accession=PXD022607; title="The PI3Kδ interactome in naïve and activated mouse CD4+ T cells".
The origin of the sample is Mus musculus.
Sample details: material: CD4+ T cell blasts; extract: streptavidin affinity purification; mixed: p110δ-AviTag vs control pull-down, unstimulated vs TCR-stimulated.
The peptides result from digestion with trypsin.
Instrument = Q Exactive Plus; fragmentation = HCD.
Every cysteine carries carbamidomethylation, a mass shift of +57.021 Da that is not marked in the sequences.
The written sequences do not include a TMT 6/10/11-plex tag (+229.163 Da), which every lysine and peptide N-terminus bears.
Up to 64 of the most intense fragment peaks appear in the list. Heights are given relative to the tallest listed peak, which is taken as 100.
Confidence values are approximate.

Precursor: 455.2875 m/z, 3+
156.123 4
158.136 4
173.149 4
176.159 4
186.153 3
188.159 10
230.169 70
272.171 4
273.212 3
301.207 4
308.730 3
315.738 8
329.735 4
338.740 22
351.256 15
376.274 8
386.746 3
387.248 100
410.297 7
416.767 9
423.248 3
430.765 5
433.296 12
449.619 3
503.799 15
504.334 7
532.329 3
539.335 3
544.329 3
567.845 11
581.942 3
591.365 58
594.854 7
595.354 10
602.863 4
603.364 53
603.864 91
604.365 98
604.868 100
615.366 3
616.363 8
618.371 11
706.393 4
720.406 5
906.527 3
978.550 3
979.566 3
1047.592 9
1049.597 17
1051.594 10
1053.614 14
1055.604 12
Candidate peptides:
- AKN(+0.98)GTGK (prob. 0.98)
Monoisotopic mass: 1362.8439 Da
Share of listed intensity explained: 30%
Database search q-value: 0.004
Order taken from the database: G4-T5
Explained peaks: {"intact tag": 230.17, "a1": 273.21, "b1": 301.21, "b2^2+": 329.74, "y1": 376.27, "b3^2+": 387.25, "y2": 433.30, "y6^2+": 532.33, "y4": 591.37, "y5": 706.39}